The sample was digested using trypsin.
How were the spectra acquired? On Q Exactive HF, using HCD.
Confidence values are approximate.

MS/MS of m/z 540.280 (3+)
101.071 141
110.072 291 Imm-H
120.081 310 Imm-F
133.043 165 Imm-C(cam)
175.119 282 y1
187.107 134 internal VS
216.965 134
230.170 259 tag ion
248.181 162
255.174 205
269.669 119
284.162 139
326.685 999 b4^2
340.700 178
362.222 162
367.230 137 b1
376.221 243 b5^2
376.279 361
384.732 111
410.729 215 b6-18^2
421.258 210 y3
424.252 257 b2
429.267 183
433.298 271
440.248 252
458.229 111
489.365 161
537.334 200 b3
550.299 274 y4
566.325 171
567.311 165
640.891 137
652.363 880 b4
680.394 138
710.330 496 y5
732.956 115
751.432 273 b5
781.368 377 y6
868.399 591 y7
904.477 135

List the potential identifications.
(tmt)-HGLDVSAC(cam)EVFR
Confidence: 0.99
Alternative assignments: none close

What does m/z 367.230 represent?
m/z 367.230 corresponds to b1, i.e. the first residue (H), charge 1+.

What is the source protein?
Coronin (Coro2b, F1LMV9), residues 328 to 339.

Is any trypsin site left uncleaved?
The peptide contains none.

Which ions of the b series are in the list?
b1, b2, b3, b4 and b5.